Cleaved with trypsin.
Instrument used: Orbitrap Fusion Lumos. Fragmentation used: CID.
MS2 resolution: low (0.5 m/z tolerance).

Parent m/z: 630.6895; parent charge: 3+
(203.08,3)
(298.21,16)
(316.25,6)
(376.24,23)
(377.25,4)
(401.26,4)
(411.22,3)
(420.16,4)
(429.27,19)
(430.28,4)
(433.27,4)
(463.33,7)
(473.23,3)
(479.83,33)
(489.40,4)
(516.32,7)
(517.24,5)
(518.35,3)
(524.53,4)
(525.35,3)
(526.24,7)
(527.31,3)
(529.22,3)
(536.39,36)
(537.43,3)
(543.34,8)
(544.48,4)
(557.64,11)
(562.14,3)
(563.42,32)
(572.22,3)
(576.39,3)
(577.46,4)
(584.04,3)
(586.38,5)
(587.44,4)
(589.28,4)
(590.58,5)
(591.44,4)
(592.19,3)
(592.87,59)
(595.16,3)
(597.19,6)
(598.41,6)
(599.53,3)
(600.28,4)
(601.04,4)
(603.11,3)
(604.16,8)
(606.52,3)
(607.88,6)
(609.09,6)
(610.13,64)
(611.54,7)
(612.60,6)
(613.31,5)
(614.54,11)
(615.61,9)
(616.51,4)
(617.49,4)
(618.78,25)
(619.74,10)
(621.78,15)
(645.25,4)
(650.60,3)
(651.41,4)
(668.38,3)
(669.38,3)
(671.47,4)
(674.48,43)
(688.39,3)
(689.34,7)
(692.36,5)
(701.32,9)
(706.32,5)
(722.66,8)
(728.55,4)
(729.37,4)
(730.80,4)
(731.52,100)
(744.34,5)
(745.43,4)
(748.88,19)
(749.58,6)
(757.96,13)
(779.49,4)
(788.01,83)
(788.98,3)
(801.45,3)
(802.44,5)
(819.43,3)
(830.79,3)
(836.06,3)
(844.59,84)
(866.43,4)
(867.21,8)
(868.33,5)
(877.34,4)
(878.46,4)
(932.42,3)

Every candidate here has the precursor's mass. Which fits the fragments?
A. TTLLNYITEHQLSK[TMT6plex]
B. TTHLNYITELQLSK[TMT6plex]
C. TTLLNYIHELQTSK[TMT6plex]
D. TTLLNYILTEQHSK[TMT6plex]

Chosen: D (TTLLNYILTEQHSK[TMT6plex]).

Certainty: confident
Ions assigned:
y10^2	731.52
y12^2	844.59
y11^2	788.01
y8^2	592.87
y9^2	674.48
y7^2	536.39
y6^2	479.83
y12^3	563.42
y1	376.24
b13-18^2	748.88
b4	429.27
b3-18	298.21
b13^2	757.96
y10-18^2	722.66
b5	543.34
y2	463.33
b3	316.25
b6	706.32
y3	600.28
b5+i	544.48
b4+i	430.28
y1+i	377.25
b2	203.08
b7	819.43